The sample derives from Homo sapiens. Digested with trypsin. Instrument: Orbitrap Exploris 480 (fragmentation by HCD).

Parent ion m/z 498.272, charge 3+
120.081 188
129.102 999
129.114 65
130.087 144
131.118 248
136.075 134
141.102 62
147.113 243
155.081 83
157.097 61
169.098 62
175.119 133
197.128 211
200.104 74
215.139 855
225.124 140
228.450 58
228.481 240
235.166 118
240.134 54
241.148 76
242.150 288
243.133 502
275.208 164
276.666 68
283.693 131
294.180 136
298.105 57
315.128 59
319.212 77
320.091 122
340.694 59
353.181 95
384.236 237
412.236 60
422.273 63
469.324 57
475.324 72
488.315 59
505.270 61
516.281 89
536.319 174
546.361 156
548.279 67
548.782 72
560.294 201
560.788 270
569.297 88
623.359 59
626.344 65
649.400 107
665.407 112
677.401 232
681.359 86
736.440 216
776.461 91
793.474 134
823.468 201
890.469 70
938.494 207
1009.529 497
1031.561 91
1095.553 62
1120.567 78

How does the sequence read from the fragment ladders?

The 3+ precursor ion, m/z 498.272, has neutral mass 1491.794 Da.

y series (read from the C-terminus; start 19.018, water plus a proton):
y1 147.113: +128.095 = K
y2 294.180: +147.067 = F
y3 422.273: +128.093 = K
y4 536.319: +114.046 = N
y5 649.400: +113.081 = L/I
y6 736.440: +87.040 = S
y7 823.468: +87.028 = S
y8 938.494: +115.026 = D
y9 1009.529: +71.035 = A
Beyond the last y ion, up to the whole peptide (MH+): 483.27 = an unassigned stretch

That gives <483.27>ADSSLNKFK; these steps do not settle the rest. Any L could be I.

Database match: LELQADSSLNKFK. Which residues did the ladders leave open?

Gap 483.27 -> LELQ (483.269)
Total: 1491.793 Da calculated, 1491.794 Da from the precursor.

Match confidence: 99%
Explained peaks:
imm F: 120.081
y1-H2O+: 129.102
y1-NH3+: 130.087
y1+: 147.113
internal-QA: 200.104
a2+: 215.139
b2-H2O+: 225.124
internal-LQ: 242.150
b2+: 243.133
y2+: 294.180
internal-QAD: 315.128
y7++: 412.236
y3+: 422.273
y9++: 505.270
y4+: 536.319
y10-H2O++: 560.294
y10-NH3++: 560.788
y10++: 569.297
y5+: 649.400
y12-H2O++: 681.359
y6+: 736.440
y7+: 823.468
y8+: 938.494
y9+: 1009.529
y10-NH3+: 1120.567
Further peaks fit a co-eluting peptide: LNRLPAAGVGDM(+15.99)VMATVKK/4 at m/z 497.53, with y2+ 275.208, b3+ 384.236, y4+ 475.324, y5+ 546.361, b6+ 665.407, y6+ 677.401, y10+ 1095.553